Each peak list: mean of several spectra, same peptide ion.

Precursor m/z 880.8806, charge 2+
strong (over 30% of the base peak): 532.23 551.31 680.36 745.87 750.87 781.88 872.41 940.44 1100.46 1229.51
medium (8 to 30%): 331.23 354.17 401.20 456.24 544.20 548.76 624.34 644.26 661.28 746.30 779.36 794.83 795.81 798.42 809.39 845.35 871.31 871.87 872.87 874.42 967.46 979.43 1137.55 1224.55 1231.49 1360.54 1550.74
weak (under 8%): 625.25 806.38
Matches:
  ATVEMEC(cam)MEEGYLAK (confidence 0.99)
Modified residues: carbamidomethylation on C7 | Residues the ladder does not order: V3-E4, G11-Y12, L13-K15
Interpreted peaks: 331.23 y3, 401.20 b4, 532.23 b5, 551.31 y5, 661.28 b6, 680.36 y6, 794.83 y13²⁺, 809.39 y7, 845.35 y14²⁺, 871.87 prec-H2O²⁺, 940.44 y8, 1100.46 y9, 1229.51 y10, 1360.54 y11

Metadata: Source organism: Zea mays. Acquired with CID fragmentation.